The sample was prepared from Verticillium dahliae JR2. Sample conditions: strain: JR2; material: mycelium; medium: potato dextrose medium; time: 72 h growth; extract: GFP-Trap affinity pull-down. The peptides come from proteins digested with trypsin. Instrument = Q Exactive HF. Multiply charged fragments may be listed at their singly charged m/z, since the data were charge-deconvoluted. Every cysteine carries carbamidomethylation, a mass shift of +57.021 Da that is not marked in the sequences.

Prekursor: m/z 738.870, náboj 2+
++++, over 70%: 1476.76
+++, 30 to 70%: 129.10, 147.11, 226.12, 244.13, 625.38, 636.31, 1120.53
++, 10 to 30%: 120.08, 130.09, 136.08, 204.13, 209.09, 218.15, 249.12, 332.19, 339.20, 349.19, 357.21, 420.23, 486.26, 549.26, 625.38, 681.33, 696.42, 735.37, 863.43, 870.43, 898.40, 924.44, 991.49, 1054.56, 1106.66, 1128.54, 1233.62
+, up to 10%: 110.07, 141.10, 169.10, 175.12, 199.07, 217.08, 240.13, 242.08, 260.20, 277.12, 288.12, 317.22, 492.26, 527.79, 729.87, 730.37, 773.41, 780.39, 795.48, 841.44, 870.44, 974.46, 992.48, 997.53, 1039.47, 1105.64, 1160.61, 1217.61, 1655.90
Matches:
1. DKIEQQVSEAMAK	0.99
Modifications: none | Elemental formula: C61H105N17O23S | Explained intensity: 48% | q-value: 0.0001
Ion assignments: y1-H2O = 129.10, y1-NH3 = 130.09, y1 = 147.11, int SE-H2O = 199.07, int SE = 217.08, y2 = 218.15, b2-H2O = 226.12, b2 = 244.13, int SEA = 288.12, b3-H2O = 339.20, y3 = 349.19, b3 = 357.21, y4 = 420.23, b4 = 486.26, y6 = 636.31, parent-H2O++ = 729.87, parent-H2O++ iso1 = 730.37, y7 = 735.37, b7 = 841.44, y8 = 863.43, y9-NH3 = 974.46, y9 = 991.49, y10 = 1120.53, y11 = 1233.62